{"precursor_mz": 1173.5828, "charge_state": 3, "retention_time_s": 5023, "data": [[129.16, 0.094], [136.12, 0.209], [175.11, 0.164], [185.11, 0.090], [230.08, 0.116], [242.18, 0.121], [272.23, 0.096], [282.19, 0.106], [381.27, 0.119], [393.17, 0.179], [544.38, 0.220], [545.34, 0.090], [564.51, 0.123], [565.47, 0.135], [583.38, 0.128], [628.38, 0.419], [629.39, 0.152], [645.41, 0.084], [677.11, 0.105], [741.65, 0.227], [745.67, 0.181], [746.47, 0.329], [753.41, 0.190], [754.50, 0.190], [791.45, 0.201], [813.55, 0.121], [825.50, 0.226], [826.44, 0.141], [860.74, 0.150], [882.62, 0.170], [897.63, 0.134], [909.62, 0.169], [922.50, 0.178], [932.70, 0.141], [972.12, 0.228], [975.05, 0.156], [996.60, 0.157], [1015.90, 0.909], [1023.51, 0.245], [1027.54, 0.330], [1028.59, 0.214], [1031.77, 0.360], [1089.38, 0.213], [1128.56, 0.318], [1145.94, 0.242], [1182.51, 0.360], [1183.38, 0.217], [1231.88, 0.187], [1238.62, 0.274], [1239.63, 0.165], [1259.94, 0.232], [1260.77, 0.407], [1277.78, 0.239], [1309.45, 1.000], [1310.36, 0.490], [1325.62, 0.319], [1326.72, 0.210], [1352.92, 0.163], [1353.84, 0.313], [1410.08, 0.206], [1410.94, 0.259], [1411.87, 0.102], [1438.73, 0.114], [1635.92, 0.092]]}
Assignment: AAVLSEELWGVGEDGGPSPAN(+0.98)PGEAPTFSRLPGPR - very low
Observed mass: 3517.727 Da
Annotated peaks:
175.11,y1
272.23,y2
564.51,y10^2
741.65,y14^2
975.05,y19^2
1031.77,y21^2
1089.38,y22^2
1182.51,y24^2
1260.77,y26^2
1353.84,y27^2
1410.08,y28^2
242.18,b3
813.55,b8
1438.73,b14-H2O

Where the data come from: Species of origin: Mus musculus. The sample: strain: TX1072 female embryonic stem cell line or derived clone; material: embryonic stem cell nuclear extract; extract: anti-FLAG immunoprecipitation, on-bead digest. Proteins were proteolysed with trypsin. Instrument and fragmentation method: Orbitrap Fusion, HCD. Fragment masses are of low resolution, good to about 0.5 m/z.